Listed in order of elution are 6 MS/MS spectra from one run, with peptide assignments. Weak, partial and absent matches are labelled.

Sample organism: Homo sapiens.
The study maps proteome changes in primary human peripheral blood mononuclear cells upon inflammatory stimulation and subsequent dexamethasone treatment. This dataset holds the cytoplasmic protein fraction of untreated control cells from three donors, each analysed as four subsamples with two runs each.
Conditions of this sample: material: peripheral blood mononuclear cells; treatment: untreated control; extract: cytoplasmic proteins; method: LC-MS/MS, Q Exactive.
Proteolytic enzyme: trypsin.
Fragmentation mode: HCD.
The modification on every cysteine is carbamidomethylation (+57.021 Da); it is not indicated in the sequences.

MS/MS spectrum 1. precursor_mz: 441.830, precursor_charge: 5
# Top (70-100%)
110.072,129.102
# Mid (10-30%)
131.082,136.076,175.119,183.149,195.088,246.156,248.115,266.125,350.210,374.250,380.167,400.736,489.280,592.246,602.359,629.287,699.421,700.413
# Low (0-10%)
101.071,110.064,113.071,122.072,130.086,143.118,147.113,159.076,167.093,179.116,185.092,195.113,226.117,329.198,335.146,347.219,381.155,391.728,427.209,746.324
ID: HGANPDLRDEDGKTPLDKAR
Certainty: probable
Lower-ranked matches: none found
Mods: none | Theoretical neutral mass: 2204.0934 Da | Backbone bonds with an ion: 12 of 19 | Protein match: E3 ubiquitin-protein ligase HECTD1 (HECTD1, Q9ULT8) | Organism: Homo sapiens
Fragment ions: 110.072 immonium H, 489.280 y4, 195.088 b2, 175.119 y1, 246.156 y2, 374.250 y3, 380.167 b4, 350.210 y6²⁺, 699.421 y6, 266.125 b3, 602.359 y5, 592.246 b6, 248.115 b3-H2O, 400.736 y7²⁺, 179.116 y3-NH3²⁺, 329.198 y9³⁺, 391.728 y7-H2O²⁺, 167.093 a2

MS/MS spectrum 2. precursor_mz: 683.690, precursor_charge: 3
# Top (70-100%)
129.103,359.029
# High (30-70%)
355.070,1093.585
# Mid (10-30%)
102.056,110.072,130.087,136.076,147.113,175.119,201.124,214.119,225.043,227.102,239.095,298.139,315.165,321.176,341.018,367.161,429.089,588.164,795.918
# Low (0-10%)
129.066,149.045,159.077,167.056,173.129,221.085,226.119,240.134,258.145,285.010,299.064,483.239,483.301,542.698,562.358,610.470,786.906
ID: GGVTGSPEASISGSKGDLKSSK
Certainty: probable
Lower-ranked matches: none found
Mods: none | Theoretical neutral mass: 2048.0386 Da | Backbone bonds with an ion: 7 of 21 | Protein match: Neuroblast differentiation-associated protein AHNAK (AHNAK, Q09666) | Organism: Homo sapiens
Fragment ions: 129.103 y1-H2O, 1093.585 y11, 795.918 y16²⁺, 147.113 y1, 315.165 b4, 102.056 immonium E, 214.119 b3, 321.176 y3, 130.087 y1-NH3, 562.358 y5, 786.906 y16-H2O²⁺

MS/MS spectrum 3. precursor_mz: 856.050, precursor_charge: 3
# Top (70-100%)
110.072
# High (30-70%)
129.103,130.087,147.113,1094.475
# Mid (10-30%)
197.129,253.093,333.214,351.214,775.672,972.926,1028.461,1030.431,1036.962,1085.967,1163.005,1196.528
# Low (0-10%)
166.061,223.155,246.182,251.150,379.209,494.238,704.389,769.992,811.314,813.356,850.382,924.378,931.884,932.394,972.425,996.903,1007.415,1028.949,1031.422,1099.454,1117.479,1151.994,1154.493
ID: GALHDENTCNRYCRDEIESVK
Certainty: probable
Lower-ranked matches: none found
Mods: only the fixed ones | Theoretical neutral mass: 2565.1336 Da | Backbone bonds with an ion: 7 of 20 | Protein match: Integrin beta-3 (ITGB3, P05106) | Organism: Homo sapiens
Fragment ions: 110.072 immonium H, 1094.475 y17²⁺, 129.103 y1-H2O, 147.113 y1, 130.087 y1-NH3, 1036.962 y16²⁺, 775.672 y18³⁺, 253.093 int(HD), 1163.005 y18²⁺, 351.214 a4, 1085.967 y17-NH3²⁺, 333.214 y3, 850.382 precursor-NH3³⁺, 379.209 b4, 494.238 b5, 251.150 int(LH), 1117.479 b18²⁺, 932.394 b15²⁺ iso1, 1154.493 y18-NH3²⁺, 223.155 int(LH-CO), 704.389 y6, 246.182 y2, 1151.994 b19-H2O²⁺, 931.884 b15²⁺

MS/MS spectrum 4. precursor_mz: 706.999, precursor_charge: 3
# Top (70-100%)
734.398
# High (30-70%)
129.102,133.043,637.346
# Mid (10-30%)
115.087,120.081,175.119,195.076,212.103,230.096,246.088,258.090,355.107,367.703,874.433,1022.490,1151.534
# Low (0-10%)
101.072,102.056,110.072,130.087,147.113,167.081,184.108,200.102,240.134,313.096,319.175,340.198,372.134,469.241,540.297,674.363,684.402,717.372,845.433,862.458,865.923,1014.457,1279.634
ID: NPCPNKEKECQPPFAFR
Certainty: confident
Lower-ranked matches: none found
Mods: only the fixed ones | Theoretical neutral mass: 2117.9775 Da | Backbone bonds with an ion: 10 of 16 | Protein match: Integrin beta-2 (ITGB2, P05107) | Organism: Homo sapiens
Fragment ions: 734.398 y6, 637.346 y5, 133.043 immonium C(cam), 230.096 int(PC-CO), 258.090 int(PC), 175.119 y1, 367.703 y6²⁺, 212.103 b2, 195.076 b2-NH3, 1022.490 y8, 355.107 b3-NH3, 120.081 immonium F, 1151.534 y9, 874.433 y14²⁺, 372.134 b3, 845.433 y7-NH3, 862.458 y7, 184.108 a2, 340.198 int(PNK), 319.175 y5²⁺, 717.372 y6-NH3, 101.072 immonium Q, 469.241 int(PNKE), 1279.634 y10, 540.297 y4, 865.923 y14-NH3²⁺, 102.056 immonium E

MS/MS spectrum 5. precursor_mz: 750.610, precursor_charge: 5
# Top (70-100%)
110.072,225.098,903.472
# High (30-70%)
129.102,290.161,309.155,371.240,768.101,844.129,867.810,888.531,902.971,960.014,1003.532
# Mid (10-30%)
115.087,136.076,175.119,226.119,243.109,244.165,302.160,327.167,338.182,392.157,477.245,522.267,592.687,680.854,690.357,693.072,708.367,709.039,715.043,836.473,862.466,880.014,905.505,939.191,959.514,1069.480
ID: QNPSLPAPQTLAGGNPETAQPHAGTLPRPRPVPKPR at M+1
Certainty: probable
Lower-ranked matches: none found
Mods: none | Theoretical neutral mass: 3747.0081 Da | Backbone bonds with an ion: 9 of 35 | Protein match: Rho GTPase-activating protein 17 (ARHGAP17, Q68EM7) | Organism: Homo sapiens
Fragment ions: 225.098 b2-H2O, 110.072 immonium H, 768.101 y21³⁺, 867.810 y25³⁺, 844.129 y24³⁺, 888.531 y16²⁺, 309.155 int(PQT-H2O), 226.119 int(PQ), 708.367 b7, 175.119 y1, 880.014 y16-NH3²⁺, 522.267 b5-H2O, 243.109 b2, 327.167 int(PQT), 592.687 y16³⁺, 939.191 y27³⁺, 690.357 b7-H2O, 905.505 y26³⁺

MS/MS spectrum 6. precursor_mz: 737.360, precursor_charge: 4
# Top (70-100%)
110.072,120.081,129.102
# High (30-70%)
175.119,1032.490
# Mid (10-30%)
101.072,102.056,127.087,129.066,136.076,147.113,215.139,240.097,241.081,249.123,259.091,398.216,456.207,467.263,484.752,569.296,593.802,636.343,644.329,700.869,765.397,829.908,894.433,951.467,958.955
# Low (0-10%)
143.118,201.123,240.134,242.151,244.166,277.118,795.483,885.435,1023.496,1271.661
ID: EQKVFLHFEEEEITFAPTYRFER at M+1
Certainty: likely
Lower-ranked matches: EQ(deam)KVFLHFEEEEITFAPTYRFER, unlikely
The extra dalton could be deamidation or an isotope peak.
Protein match: Phosphatidylinositol 3,4,5-trisphosphate 5-phosphatase 1 (INPP5D, Q92835) | Organism: Homo sapiens
Fragment ions for the first candidate: 110.072 immonium H, 120.081 immonium F, 175.119 y1, 1032.490 y16²⁺, 136.076 immonium Y, 644.329 b10²⁺, 951.467 y7-NH3, 215.139 int(IT), 958.955 y15²⁺, 102.056 a1, 894.433 y14²⁺, 700.869 y11²⁺, 765.397 y12²⁺, 467.263 b4-H2O, 241.081 b2-NH3, 249.123 int(TF), 259.091 int(EE), 829.908 b13²⁺, 398.216 int(FLH), 240.097 b2-H2O, 101.072 immonium Q, 484.752 y7²⁺, 593.802 y9²⁺, 1023.496 y16-H2O²⁺, 885.435 y14-H2O²⁺, 277.118 int(FE)